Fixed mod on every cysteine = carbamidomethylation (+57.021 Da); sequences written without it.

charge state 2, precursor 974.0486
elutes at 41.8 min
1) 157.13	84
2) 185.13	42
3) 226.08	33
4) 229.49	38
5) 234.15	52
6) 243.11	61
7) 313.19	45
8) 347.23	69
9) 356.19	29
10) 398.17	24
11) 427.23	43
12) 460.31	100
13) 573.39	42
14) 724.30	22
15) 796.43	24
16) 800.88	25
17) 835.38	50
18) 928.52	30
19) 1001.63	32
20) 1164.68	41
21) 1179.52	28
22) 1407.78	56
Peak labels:
157.13  a2
185.13  b2
234.15  y2
243.11  int QN
313.19  b3
347.23  y3
356.19  int IQN
427.23  b4
460.31  y4
573.39  y5
1001.63  y9
1164.68  y10
1407.78  y12
Best hit: AIQNLDQYDTLVIIISK (prob. 99%)
PTMs: none
Chemical formula: C88H147N21O28
Mass error: +5.2 ppm
Backbone bonds with an ion: 10 of 16
Observed mass: 1946.083 Da
Residues the ladder does not order: A1-I2, D6-Q7, D9-V12, S16-K17

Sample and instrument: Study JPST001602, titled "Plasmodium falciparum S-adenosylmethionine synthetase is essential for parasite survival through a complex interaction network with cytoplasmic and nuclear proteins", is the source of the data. Sample conditions: organism: Plasmodium falciparum; strain: NF54; extract: streptavidin pull-down of biotinylated proteins; method: nanoLC-MS/MS Orbitrap Exploris 480 DDA positive mode. The protease used was trypsin. Fragmentation technique: HCD.